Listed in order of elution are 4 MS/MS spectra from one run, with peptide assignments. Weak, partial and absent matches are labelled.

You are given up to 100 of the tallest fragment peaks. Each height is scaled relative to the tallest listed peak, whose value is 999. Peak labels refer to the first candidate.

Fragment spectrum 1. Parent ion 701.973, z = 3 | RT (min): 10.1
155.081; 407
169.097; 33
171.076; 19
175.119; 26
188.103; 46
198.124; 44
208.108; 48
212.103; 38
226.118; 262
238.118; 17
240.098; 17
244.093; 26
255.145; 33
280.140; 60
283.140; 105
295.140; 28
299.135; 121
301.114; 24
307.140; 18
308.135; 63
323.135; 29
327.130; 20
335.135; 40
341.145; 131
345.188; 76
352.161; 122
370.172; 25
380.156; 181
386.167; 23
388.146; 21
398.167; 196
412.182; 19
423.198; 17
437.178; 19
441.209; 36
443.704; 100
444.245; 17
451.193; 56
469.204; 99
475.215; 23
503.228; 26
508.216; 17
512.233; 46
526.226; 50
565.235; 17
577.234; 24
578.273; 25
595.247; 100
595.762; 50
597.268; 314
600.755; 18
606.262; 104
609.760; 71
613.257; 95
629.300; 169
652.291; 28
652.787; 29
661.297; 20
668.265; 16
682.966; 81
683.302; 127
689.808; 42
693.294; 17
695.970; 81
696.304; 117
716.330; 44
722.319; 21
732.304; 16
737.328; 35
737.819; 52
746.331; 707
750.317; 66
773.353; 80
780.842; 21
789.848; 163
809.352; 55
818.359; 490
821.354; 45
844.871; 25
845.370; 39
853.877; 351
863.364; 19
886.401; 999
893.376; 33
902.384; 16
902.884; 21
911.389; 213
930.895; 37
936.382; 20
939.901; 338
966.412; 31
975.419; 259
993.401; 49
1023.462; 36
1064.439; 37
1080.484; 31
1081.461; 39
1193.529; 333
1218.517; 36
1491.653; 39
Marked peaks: 175.12 y1 +R, 345.19 y3 +P[+15.9949]G, 629.30 y6 +P[+15.9949]GN, 716.33 y7 +S, 773.35 y8 +G, 886.40 y9 +P[+15.9949], 443.70 y9 2+, 1023.46 y10 +H, 512.23 y10 2+, 1080.48 y11 +G, 1193.53 y12 +P[+15.9949], 597.27 y12 2+, 661.30 y13 2+ +Q, 689.81 y14 2+ +G, 1491.65 y15 +P[+15.9949], 746.33 y15 2+, 789.85 y16 2+ +S, 818.36 y17 2+ +G, 853.88 y18 2+ +A, 939.90 y20 2+ +GD, 975.42 y21 2+ +A, 682.97 y22 3+ +P, 155.08 b2 +GP, 226.12 b3 +A, 283.14 b4 +G, 398.17 b5 +D, 469.20 b6 +A, 526.23 b7 +G, 613.26 b8 +S, 911.39 b11 +P[+15.9949]GQ, 1081.46 b13 +P[+15.9949]G, 1218.52 b14 +H, 609.76 b14 2+, 503.23 y10-H2O 2+, 652.29 y13-H2O 2+, 652.79 y13-NH3 2+, 737.33 y15-H2O 2+, 737.82 y15-NH3 2+, 780.84 y16-H2O 2+, 809.35 y17-H2O 2+, 844.87 y18-H2O 2+, 845.37 y18-NH3 2+, 902.38 y19-H2O 2+, 902.88 y19-NH3 2+, 930.90 y20-H2O 2+, 966.41 y21-H2O 2+, 208.11 b3-H2O, 380.16 b5-H2O, 451.19 b6-H2O, 508.22 b7-H2O, 595.25 b8-H2O, 893.38 b11-H2O, 600.76 b14-H2O 2+, 198.12 a3, 255.15 a4, 370.17 a5, 441.21 a6, 695.97 precursor-H2O 3+, 696.30 precursor-NH3 3+, 169.10 int PA, 171.08 int P[+15.9949]G, 244.09 int AGD, 299.14 int P[+15.9949]GQ, 301.11 int GDAG, 308.14 int P[+15.9949]GH, 341.15 int PAGD, 386.17 int SP[+15.9949]GQ, 412.18 int P[+15.9949]GQP[+15.9949], 565.24 int P[+15.9949]GHP[+15.9949]GS, 606.26 int P[+15.9949]GQP[+15.9949]GH, 683.30 y22 3+ iso1
Candidate: GPAGDAGSP[+15.9949]GQP[+15.9949]GHP[+15.9949]GSP[+15.9949]GNP[+15.9949]GR
Certainty: 75%
Close rivals: n/a

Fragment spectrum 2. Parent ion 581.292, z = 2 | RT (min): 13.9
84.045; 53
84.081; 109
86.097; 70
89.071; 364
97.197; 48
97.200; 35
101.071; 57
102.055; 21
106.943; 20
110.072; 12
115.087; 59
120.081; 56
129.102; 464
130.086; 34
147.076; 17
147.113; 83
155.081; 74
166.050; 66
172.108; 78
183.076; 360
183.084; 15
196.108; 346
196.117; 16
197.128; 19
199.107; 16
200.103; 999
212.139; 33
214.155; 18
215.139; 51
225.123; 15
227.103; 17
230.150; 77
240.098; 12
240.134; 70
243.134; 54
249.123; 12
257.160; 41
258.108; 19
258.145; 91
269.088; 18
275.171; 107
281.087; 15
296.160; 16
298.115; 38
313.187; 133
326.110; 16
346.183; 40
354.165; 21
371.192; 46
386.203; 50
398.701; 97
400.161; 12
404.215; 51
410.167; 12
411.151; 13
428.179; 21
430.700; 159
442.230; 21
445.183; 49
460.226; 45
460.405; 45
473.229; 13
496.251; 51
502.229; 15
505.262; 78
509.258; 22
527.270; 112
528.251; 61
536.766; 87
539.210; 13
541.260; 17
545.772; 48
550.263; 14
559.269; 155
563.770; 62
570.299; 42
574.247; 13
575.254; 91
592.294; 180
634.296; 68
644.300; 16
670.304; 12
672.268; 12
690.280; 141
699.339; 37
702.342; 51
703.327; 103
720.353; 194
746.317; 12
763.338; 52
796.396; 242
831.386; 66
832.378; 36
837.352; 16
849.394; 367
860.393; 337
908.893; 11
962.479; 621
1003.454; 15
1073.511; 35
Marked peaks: 147.11 y1 +K, 275.17 y2 +Q, 404.22 y3 +E, 505.26 y4 +T, 592.29 y5 +S, 720.35 y6 +Q, 849.39 y7 +E, 962.48 y8 +L, 545.77 y9 2+ +Q, 200.10 b2 +AQ, 313.19 b3 +L, 442.23 b4 +E, 129.10 y1-H2O, 130.09 y1-NH3, 257.16 y2-H2O, 258.15 y2-NH3, 386.20 y3-H2O, 702.34 y6-H2O, 703.33 y6-NH3, 831.39 y7-H2O, 473.23 y8-NH3 2+, 1073.51 y9-NH3, 536.77 y9-H2O 2+, 183.08 b2-NH3, 296.16 b3-NH3, 172.11 a2, 215.14 int LE-CO, 225.12 int LE-H2O, 240.10 int EQ-H2O, 243.13 int LE, 258.11 int EQ, 371.19 int QLE, 84.05 imm. E-H2O, 84.08 imm. K-NH3, 86.10 imm. L/I, 101.07 imm. Q, 102.06 imm. E
Candidate: AQLEQSTEQK
Certainty: 99%
Close rivals: n/a

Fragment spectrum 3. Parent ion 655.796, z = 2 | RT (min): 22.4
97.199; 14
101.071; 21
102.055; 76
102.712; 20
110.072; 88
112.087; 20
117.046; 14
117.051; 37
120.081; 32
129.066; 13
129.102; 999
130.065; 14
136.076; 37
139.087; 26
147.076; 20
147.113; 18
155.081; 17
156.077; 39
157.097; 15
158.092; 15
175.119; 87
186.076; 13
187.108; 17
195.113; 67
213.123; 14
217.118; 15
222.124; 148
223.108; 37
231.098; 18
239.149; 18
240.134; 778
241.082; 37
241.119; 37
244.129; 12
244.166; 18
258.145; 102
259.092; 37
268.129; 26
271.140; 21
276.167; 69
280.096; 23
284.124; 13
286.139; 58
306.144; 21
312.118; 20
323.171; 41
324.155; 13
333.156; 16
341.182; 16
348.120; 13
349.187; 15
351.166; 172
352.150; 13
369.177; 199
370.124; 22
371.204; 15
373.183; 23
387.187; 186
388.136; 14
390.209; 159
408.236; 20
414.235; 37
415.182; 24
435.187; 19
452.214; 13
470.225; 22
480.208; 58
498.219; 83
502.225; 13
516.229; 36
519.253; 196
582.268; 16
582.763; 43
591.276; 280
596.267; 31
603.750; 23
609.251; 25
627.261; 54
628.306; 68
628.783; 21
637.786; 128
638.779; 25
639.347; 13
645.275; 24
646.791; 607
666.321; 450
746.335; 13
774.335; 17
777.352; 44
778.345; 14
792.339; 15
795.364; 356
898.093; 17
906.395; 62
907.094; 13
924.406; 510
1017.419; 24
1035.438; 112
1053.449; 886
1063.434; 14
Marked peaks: 175.12 y1 +R, 276.17 y2 +T, 390.21 y3 +N, 519.25 y4 +E, 666.32 y5 +F, 795.36 y6 +E, 924.41 y7 +E, 1053.45 y8 +E, 591.28 y9 2+ +K, 258.15 b2 +EK, 387.19 b3 +E, 516.23 b4 +E, 645.28 b5 +E, 792.34 b6 +F, 158.09 y1-NH3, 373.18 y3-NH3, 502.23 y4-NH3, 777.35 y6-H2O, 906.40 y7-H2O, 582.27 y9-H2O 2+, 582.76 y9-NH3 2+, 240.13 b2-H2O, 241.12 b2-NH3, 369.18 b3-H2O, 498.22 b4-H2O, 627.26 b5-H2O, 774.34 b6-H2O, 1017.42 b8-H2O, 102.06 a1, 646.79 precursor-H2O 2+, 231.10 int EE-CO, 241.08 int EE-H2O, 259.09 int EE, 370.12 int EEE-H2O, 388.14 int EEE, 112.09 imm. R-NH3, 120.08 imm. F
Candidate: EKEEEFENTR
Certainty: 99%
Close rivals: n/a

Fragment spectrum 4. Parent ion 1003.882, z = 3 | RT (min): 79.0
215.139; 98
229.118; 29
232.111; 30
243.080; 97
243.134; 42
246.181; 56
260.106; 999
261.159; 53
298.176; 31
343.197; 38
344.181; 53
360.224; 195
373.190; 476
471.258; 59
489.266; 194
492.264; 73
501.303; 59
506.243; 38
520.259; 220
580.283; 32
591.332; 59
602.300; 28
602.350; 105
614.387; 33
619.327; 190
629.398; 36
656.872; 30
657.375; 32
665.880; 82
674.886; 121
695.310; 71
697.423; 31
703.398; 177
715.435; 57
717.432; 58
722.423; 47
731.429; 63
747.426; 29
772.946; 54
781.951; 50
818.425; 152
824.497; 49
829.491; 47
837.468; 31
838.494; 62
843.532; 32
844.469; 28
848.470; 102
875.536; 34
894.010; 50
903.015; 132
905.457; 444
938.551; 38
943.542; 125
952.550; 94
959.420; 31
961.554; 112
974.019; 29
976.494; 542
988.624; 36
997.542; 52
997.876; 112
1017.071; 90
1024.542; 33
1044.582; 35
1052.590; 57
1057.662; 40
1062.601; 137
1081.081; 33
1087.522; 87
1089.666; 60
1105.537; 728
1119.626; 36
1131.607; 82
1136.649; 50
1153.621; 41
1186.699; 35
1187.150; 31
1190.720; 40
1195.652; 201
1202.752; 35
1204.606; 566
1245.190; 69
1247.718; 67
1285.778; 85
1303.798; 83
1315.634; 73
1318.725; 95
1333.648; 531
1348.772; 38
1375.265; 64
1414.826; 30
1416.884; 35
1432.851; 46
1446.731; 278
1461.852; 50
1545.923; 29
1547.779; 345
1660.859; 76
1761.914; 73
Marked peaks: 246.18 y2 +VK, 360.22 y3 +N, 489.27 y4 +E, 602.35 y5 +I, 703.40 y6 +T, 818.43 y7 +D, 905.46 y8 +S, 976.49 y9 +A, 1105.54 y10 +E, 1204.61 y11 +V, 1333.65 y12 +E, 1446.73 y13 +L, 1547.78 y14 +T, 1660.86 y15 +I, 1761.91 y16 +T, 974.02 y18 2+ +GK, 1024.54 y19 2+ +T, 1081.08 y20 2+ +L, 1131.61 y21 2+ +T, 1195.65 y22 2+ +K, 1245.19 y23 2+ +V, 1318.73 y24 2+ +F, 1375.27 y25 2+ +I, 260.11 b2 +MQ, 373.19 b3 +I, 520.26 b4 +F, 619.33 b5 +V, 747.43 b6 +K, 848.47 b7 +T, 961.55 b8 +L, 1062.60 b9 +T, 1119.63 b10 +G, 1247.72 b11 +K, 1348.77 b12 +T, 674.89 b12 2+, 1461.85 b13 +I, 731.43 b13 2+, 781.95 b14 2+ +T, 838.49 b15 2+ +L, 903.02 b16 2+ +E, 952.55 b17 2+ +V, 1017.07 b18 2+ +E, 1052.59 b19 2+ +A, 1153.62 b21 2+ +SD, 343.20 y3-NH3, 471.26 y4-H2O, 1087.52 y10-H2O, 1315.63 y12-H2O, 1187.15 y22-NH3 2+, 243.08 b2-NH3, 602.30 b5-NH3, 943.54 b8-H2O, 1044.58 b9-H2O, 665.88 b12-H2O 2+, 722.42 b13-H2O 2+, 772.95 b14-H2O 2+, 829.49 b15-H2O 2+, 894.01 b16-H2O 2+, 232.11 a2, 492.26 a4, 591.33 a5, 997.54 precursor-H2O 3+, 997.88 precursor-NH3 3+, 215.14 int TL, 229.12 int EV, 243.13 int LE, 261.16 int IF, 344.18 int TLE
Candidate: MQIFVKTLTGKTITLEVEASDTIENVK picked at isotope +1
Certainty: 99%
Close rivals: n/a

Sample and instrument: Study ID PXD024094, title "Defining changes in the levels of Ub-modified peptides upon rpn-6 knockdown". The origin of the sample is Caenorhabditis elegans. Study of how proteasome loss changes ubiquitinated peptides in young adult Caenorhabditis elegans. Day-5 adult worms were fed control vector RNAi or rpn-6 RNAi, and diGly-modified peptides were enriched and quantified label-free. Worms lysed in urea, trypsin digested, diGly (K-ε-GG) antibody enrichment of Ub-peptides, C18 StageTip cleanup, label-free LC-MS/MS on Q Exactive Plus. Protease for the digest: trypsin. The method of fragmentation was HCD.